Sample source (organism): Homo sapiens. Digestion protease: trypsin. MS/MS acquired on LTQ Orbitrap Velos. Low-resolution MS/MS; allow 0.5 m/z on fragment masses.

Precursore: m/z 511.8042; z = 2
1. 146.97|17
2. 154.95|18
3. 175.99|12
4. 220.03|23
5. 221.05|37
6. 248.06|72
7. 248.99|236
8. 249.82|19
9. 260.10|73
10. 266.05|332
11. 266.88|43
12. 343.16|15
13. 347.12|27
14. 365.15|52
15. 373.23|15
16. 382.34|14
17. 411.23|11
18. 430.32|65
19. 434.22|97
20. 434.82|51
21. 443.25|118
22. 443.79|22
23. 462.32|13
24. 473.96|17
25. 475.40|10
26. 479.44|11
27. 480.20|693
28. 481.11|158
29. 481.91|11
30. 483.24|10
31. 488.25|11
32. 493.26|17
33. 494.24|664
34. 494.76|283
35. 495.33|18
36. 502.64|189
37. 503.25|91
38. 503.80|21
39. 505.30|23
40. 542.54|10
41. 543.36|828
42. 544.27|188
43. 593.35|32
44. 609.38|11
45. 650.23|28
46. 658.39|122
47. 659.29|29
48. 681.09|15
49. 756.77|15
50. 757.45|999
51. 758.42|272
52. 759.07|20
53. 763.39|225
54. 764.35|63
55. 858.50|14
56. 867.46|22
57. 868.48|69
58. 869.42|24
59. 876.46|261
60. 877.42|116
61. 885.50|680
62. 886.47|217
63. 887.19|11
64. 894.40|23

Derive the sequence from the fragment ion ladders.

Converting the precursor at m/z 511.8042 (2+) to neutral mass gives 1021.594 Da.

The y ladder begins at 19.018 (water plus a proton) and is read from the C-terminus:
y2 260.10: +241.08 = maybe K/Q + L/I; order not shown
y4 430.32: +170.22 = maybe A + V, or G + L/I; order not shown
y5 543.36: +113.04 = L/I
y6 658.39: +115.03 = D
y7 757.45: +99.06 = V
y8 885.50: +128.05 = K/Q
Gap from the last y ion to MH+: 137.10 = H

Take a proton (1.007) as the start and read the b series from the N-terminus:
b2 266.05: +265.04 = maybe H + K/Q; order not shown
b3 365.15: +99.10 = V
b4 480.20: +115.05 = D
b5 593.35: +113.15 = L/I
b6 650.23: +56.88 = G
b7 763.39: +113.16 = L/I
b8 876.46: +113.07 = L/I
What remains between the final b ion and the whole peptide (MH+, less water)? 128.13 = K/Q

So the match is HQVDIGLIK, and its mass works out to 1021.592 Da. The mass differences alone cannot distinguish L from I or K from Q.

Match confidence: 0.99
Fragment annotation: 248.06 b2-H2O, 248.99 b2-NH3, 260.10 y2, 266.05 b2, 347.12 b3-H2O, 365.15 b3, 430.32 y4, 434.22 y8-H2O 2+, 443.25 y8 2+, 480.20 b4, 481.11 b4 M+1, 502.64 parent-H2O 2+, 543.36 y5, 544.27 y5 M+1, 593.35 b5, 650.23 b6, 658.39 y6, 659.29 y6 M+1, 757.45 y7, 758.42 y7 M+1, 763.39 b7, 764.35 b7 M+1, 867.46 y8-H2O, 868.48 y8-NH3, 869.42 y8-NH3 M+1, 876.46 b8, 877.42 b8 M+1, 885.50 y8, 886.47 y8 M+1